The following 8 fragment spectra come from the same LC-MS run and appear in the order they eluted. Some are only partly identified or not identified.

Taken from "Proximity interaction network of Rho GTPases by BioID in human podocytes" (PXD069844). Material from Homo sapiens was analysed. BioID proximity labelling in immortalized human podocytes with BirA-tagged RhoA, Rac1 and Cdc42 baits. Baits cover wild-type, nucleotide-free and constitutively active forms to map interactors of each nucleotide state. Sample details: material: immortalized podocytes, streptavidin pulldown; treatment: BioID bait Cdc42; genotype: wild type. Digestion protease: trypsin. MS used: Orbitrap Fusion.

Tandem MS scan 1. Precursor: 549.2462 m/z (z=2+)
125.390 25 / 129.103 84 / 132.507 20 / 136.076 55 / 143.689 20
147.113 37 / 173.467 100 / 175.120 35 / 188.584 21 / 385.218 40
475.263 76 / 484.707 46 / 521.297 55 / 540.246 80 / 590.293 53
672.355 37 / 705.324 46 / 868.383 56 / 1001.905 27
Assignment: QTYDDGAATR [secure]
Modifications: none
Calculated mass: 1096.4785 Da
Error: -0.6 ppm
Protein match: Zinc finger CCCH domain-containing protein 14 (ZC3H14, Q6PJT7)
Position in protein: 145-154
Taxon: Homo sapiens
Fragment assignments:
Y immonium: 136.076
y1: 175.120
y5: 475.263
precursor-H2O²⁺: 540.246
y6: 590.293
y7: 705.324
y8: 868.383

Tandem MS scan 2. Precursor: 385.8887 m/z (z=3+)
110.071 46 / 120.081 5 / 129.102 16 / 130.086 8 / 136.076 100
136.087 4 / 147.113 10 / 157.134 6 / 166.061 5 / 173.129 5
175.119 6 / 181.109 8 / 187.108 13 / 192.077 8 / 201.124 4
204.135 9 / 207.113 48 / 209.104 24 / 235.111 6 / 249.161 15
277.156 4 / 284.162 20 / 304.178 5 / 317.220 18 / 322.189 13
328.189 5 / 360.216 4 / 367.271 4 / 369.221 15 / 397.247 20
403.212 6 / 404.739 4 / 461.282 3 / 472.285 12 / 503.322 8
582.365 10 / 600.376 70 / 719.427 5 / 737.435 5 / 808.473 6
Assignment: no peptide assigned

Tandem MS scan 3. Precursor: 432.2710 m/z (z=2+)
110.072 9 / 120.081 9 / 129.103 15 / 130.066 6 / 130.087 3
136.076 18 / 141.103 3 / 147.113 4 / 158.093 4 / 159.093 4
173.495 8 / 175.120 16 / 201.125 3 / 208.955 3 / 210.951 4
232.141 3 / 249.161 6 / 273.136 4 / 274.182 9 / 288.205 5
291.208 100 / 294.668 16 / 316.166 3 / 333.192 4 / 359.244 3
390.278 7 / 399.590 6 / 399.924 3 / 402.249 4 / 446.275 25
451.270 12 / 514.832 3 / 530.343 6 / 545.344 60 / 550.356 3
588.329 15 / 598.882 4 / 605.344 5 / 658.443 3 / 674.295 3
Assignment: unknown

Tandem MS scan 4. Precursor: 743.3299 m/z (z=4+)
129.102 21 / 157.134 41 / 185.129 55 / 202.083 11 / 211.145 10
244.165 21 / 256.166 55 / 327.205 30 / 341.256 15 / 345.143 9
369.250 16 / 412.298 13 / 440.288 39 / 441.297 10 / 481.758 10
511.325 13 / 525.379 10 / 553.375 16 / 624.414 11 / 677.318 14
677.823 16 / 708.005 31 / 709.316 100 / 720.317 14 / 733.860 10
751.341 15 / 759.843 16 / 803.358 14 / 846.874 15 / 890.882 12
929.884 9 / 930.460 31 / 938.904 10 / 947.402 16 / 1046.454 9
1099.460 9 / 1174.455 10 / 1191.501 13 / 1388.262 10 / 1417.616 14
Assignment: not identified

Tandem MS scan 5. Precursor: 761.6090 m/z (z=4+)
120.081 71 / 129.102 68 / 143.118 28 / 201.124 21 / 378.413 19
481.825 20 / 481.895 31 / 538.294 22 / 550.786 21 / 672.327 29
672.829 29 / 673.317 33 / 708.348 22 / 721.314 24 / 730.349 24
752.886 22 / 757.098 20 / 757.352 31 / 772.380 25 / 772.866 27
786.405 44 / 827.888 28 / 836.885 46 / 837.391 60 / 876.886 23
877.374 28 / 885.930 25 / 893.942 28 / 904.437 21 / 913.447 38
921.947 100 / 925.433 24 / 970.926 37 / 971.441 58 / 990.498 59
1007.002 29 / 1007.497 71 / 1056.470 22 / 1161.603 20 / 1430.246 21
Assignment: no confident match

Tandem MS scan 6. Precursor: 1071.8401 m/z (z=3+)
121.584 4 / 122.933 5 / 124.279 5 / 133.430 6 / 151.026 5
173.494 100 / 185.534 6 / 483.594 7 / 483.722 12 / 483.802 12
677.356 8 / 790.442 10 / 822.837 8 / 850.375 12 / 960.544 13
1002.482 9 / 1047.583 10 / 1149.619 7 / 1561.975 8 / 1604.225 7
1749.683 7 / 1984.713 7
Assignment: unassigned

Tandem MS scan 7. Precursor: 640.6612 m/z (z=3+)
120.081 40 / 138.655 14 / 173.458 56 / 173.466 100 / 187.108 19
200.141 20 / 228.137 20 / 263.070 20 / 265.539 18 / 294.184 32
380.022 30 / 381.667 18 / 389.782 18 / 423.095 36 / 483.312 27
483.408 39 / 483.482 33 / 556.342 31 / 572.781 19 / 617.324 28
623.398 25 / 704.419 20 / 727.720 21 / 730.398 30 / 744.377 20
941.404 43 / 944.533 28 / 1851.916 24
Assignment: M[Oxidation]DADGFLPITLIASFHR [favoured]
Fragment assignments:
F immonium: 120.081
b2: 263.070
y5: 617.324
y6: 730.398
y8: 944.533

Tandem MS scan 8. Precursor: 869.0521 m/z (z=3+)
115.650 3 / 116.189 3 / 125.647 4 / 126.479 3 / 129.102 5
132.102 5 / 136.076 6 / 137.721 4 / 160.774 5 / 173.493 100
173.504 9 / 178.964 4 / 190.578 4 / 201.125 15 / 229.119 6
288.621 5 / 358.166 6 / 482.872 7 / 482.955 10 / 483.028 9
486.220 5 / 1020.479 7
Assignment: no reliable match